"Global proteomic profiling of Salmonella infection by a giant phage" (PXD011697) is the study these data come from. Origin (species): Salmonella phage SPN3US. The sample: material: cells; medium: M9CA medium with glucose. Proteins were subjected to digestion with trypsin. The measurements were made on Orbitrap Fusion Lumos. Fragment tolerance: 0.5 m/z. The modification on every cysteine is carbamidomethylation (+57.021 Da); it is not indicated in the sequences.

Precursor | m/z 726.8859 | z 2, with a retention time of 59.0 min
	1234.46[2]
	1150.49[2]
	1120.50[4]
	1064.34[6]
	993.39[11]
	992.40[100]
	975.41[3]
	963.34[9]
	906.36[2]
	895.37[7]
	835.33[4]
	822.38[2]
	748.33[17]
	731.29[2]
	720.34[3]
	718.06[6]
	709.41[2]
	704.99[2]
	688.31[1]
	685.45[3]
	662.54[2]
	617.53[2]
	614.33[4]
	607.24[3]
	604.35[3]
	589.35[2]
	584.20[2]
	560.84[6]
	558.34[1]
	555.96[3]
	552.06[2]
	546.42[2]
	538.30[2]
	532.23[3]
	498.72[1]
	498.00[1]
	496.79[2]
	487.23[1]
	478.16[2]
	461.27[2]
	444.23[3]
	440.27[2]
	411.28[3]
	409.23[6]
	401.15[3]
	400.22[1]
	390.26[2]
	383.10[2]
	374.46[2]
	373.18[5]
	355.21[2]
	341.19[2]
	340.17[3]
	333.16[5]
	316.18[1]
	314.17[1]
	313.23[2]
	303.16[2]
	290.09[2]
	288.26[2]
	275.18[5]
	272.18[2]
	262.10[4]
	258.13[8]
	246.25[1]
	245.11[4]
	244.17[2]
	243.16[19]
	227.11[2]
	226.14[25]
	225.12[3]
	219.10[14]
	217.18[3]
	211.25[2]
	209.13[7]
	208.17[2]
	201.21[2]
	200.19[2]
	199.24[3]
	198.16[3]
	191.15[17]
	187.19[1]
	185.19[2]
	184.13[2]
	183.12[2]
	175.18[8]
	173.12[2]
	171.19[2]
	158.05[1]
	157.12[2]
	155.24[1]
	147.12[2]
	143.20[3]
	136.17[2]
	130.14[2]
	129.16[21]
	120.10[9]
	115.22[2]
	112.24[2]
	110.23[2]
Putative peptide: AFNKPFPLEAYR [99%]
Monoisotopic mass: 1451.7561 Da
Share of listed intensity explained: 44%
Backbone bonds with an ion: 8 of 11
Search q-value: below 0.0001
Protein match: Uncharacterized protein (SPN3US_0133, G5DEM6)
Residues: 69-80
Peak assignments:
  120.10 F immonium
  136.17 Y immonium
  175.18 y1
  191.15 a2
  219.10 b2
  333.16 b3
  409.23 y3
  444.23 b4-NH3
  538.30 y4
  560.84 y9 2+
  748.33 y6
  895.37 y7
  975.41 y8-NH3
  992.40 y8
  993.39 y8 isotope
  1120.50 y9